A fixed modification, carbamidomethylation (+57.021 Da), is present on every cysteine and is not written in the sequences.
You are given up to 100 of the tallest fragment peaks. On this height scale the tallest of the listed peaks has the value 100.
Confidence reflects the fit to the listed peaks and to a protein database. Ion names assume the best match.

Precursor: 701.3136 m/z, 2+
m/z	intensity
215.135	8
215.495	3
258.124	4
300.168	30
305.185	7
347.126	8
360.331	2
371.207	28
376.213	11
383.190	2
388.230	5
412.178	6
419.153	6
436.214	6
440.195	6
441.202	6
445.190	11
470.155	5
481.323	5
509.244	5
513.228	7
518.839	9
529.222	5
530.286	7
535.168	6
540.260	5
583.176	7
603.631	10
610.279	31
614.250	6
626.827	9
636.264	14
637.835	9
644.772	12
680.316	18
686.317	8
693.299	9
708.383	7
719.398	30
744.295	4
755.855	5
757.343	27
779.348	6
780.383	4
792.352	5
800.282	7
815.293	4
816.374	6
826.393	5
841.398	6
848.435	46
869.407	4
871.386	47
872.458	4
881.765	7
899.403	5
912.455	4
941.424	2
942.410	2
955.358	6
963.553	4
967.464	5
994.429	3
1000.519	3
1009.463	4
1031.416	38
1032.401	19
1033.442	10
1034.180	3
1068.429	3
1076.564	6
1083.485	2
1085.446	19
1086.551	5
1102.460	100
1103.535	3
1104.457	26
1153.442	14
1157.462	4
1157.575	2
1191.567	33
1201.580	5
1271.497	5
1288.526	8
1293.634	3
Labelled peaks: 610.279: y4+ | 757.343: y5+ | 871.386: y6+ | 1031.416: y7+ | 1102.460: y8+ | 1288.526: y9+ | 644.772: y9++ | 300.168: b2+ | 371.207: b3+ | 792.352: b6+ | 1085.446: y8-NH3+ | 1271.497: y9-NH3+ | 636.264: y9-NH3++ | 513.228: b4-H2O+ | 258.124: int(WA)
Plausible peptides:
- LWACNFCFQR | 0.99
Mods: only the fixed ones
Chemical formula: C63H88N18O15S2
Monoisotopic mass: 1400.6118 Da
Error: +0.6 ppm
Backbone bonds with an ion: 6 of 9
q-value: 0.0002
Species: Mus musculus
Residues the ladder does not order: C7-R10

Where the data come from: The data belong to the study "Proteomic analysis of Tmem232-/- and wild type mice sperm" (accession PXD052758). Taxon: Mus musculus. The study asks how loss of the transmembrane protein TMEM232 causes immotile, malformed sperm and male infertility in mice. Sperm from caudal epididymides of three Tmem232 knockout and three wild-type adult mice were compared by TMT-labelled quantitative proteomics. The sample: material: sperm from caudal epididymis; time: 8 weeks old; multiplexed genotypes: Tmem232 knockout and wild type. The protease used was trypsin. The mass spectrometer used for acquisition was timsTOF Pro. Processing: isotope clusters collapsed and converted to charge 1; other peaks left as measured.